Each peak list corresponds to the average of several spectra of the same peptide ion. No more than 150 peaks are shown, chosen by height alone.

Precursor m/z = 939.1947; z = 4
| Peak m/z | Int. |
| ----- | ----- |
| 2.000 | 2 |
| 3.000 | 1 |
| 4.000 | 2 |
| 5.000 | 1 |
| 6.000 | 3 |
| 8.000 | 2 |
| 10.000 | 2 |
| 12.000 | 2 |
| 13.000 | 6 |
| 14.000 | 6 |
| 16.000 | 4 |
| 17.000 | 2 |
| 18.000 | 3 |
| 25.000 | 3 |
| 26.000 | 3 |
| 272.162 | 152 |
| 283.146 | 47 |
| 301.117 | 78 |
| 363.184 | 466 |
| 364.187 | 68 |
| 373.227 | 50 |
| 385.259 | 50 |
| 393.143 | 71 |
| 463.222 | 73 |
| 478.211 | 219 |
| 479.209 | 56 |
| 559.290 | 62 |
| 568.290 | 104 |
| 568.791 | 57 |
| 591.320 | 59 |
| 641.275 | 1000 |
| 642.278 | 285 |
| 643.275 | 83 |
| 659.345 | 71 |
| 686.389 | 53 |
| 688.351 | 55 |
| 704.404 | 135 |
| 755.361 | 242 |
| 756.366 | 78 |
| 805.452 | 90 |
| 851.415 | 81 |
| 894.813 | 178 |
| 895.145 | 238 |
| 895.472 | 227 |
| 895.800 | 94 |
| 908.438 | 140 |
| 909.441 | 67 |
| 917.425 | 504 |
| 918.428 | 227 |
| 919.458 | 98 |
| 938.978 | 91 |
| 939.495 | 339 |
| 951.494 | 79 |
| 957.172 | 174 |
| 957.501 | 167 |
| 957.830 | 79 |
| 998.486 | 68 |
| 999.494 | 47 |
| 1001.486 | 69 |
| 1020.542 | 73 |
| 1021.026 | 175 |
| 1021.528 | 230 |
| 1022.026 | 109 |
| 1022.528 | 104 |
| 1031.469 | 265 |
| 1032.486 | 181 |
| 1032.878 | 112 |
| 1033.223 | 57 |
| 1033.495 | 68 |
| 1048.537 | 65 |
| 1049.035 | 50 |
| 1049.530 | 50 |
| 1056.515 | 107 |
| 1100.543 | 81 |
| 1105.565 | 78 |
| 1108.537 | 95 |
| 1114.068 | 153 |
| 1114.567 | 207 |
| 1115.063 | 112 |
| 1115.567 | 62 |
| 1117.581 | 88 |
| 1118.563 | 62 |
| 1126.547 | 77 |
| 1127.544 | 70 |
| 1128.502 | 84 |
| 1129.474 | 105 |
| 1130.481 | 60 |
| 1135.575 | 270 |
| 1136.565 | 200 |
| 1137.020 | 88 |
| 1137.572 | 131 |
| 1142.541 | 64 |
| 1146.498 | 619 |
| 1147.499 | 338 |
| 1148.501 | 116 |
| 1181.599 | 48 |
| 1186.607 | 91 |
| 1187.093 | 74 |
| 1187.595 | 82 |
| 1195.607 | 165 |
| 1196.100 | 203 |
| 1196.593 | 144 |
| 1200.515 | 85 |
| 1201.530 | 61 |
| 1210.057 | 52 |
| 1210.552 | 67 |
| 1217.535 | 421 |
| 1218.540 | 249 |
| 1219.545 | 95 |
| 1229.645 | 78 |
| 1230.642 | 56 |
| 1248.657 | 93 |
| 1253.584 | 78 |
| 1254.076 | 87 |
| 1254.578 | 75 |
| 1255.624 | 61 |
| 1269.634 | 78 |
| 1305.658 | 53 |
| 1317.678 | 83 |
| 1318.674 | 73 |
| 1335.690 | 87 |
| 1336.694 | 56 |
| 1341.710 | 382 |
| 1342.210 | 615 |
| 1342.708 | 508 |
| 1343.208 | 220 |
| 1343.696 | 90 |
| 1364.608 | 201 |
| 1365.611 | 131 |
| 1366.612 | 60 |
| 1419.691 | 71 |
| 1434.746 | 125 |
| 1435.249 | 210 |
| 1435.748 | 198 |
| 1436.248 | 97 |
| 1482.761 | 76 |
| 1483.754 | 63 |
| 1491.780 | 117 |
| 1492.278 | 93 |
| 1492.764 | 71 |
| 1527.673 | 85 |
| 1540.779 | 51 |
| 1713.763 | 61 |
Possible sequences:
* FSIDKLTNTDLSFGPFKEWYFAN[Deamidated]NYIYDMGR: 60%
* FSIDKLTNTDLSFGPFKEWYFANN[Deamidated]YIYDMGR: 40%
Localization is not certain.
Source protein: Nucleoside-specific channel-forming protein Tsx (tsx, P0A927)
Fragment matches (first sequence):
363.184: y3 +MGR
478.211: y4 +D
641.275: y5 +Y
917.425: y7 +YI
1031.469: y8 +N
1146.498: y9 +N[Deamidated]
1217.535: y10 +A
1364.608: y11 +F
1527.673: y12 +Y
1713.763: y13 +W
1210.057: y19²⁺
1253.584: y20²⁺ +S
463.222: b4
591.320: b5 +K
704.404: b6 +L
805.452: b7 +T
1020.542: b9 +NT
1135.575: b10 +D
568.290: b10²⁺
1248.657: b11 +L
1335.690: b12 +S
1482.761: b13 +F
1021.026: b18²⁺
1114.068: b19²⁺ +W
1195.607: b20²⁺ +Y
908.438: b23³⁺ +FAN[Deamidated]
1129.474: y9-NH3
1200.515: y10-NH3
686.389: b6-H2O
559.290: b10-H2O²⁺
1317.678: b12-H2O
659.345: b12-H2O²⁺
1187.093: b20-NH3²⁺
301.117: internal AN[Deamidated]N
373.227: internal PFK
393.143: internal N[Deamidated]NY
688.351: internal PFKEW
851.415: internal PFKEWY
364.187: y3 13C
479.209: y4 13C
568.791: b10²⁺ 13C
642.278: y5 13C
643.275: y5 13C2
918.428: y7 13C
1021.528: b18²⁺ 13C
1022.026: b18²⁺ 13C2
1022.528: b18²⁺ 13C3
1032.486: y8 13C
1033.495: y8 13C2
1114.567: b19²⁺ 13C
1115.063: b19²⁺ 13C2
1115.567: b19²⁺ 13C3
1130.481: y9-NH3 13C
1136.565: b10 13C
1137.572: b10 13C2
1147.499: y9 13C
1148.501: y9 13C2
1187.595: b20-NH3²⁺ 13C
1196.100: b20²⁺ 13C
1196.593: b20²⁺ 13C2
1201.530: y10-NH3 13C
1210.552: y19²⁺ 13C
1218.540: y10 13C
1219.545: y10 13C2
1254.076: y20²⁺ 13C
1254.578: y20²⁺ 13C2
1318.674: b12-H2O 13C
1336.694: b12 13C
1365.611: y11 13C
1366.612: y11 13C2
1483.754: b13 13C

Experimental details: Species of origin: Escherichia coli. The fragmentation method was HCD.